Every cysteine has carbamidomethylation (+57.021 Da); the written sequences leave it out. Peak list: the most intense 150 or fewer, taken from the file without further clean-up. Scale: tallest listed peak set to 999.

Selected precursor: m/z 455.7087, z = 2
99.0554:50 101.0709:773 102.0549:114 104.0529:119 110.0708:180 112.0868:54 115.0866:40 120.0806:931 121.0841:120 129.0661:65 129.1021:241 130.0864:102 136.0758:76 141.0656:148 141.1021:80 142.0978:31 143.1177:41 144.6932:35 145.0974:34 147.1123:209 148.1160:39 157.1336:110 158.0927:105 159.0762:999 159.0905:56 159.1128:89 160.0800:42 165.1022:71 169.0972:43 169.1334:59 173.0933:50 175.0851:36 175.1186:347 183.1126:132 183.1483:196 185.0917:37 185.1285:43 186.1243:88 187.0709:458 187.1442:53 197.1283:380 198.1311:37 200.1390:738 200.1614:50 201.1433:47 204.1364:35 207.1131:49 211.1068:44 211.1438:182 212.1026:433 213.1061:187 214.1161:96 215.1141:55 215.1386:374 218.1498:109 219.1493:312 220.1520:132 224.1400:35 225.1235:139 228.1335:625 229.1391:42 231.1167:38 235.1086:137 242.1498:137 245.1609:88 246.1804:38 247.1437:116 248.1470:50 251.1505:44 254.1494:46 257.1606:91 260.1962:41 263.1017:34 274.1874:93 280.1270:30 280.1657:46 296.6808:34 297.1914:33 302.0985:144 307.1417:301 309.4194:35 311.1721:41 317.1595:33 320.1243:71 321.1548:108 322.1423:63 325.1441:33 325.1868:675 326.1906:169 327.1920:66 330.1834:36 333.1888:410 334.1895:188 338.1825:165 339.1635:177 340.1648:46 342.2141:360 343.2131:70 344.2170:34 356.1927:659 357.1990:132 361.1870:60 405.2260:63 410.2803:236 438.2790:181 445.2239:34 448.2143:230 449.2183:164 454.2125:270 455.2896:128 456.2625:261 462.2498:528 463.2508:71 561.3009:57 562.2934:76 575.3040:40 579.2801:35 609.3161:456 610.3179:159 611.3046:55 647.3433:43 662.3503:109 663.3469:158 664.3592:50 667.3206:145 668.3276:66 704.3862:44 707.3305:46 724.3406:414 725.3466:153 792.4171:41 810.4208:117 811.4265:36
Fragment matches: imm(M) = 104.05; imm(R-NH3) = 112.09; imm(F) = 120.08; imm(F) 13C = 121.08; y1-NH3 = 158.09; a2 = 159.08; a2 13C = 160.08; y1 = 175.12; b2 = 187.07; y2-NH3 = 257.16; y2 = 274.19; b3 = 302.10; internal DFG = 320.12; y3 = 405.23; y4-NH3 = 445.22; y4 = 462.25; y4 13C = 463.25; y5 = 609.32; y5 13C = 610.32; y6 = 724.34; y6 13C = 725.35
Best match: DADFGMVR
ID confidence: 99%
Error: +1.5 ppm
Bond coverage: 6 of 7
Protein match: SPFH domain-containing protein (Rmet_3459, Q1LHP5)
Location: 118-125
Organism: Cupriavidus metallidurans
Observed mass: 909.403 Da
Order taken from the database: D1-A2

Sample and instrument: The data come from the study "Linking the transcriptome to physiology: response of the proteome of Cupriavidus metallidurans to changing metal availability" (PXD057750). Biological source: Cupriavidus metallidurans CH34. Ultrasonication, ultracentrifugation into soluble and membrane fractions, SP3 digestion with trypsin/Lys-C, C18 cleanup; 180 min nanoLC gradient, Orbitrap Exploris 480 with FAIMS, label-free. Recorded for this sample: medium: Tris-buffered mineral salt medium with sodium gluconate. Digestion protease: trypsin. The mass spectrometer used was Orbitrap Exploris 480, with HCD as the fragmentation method.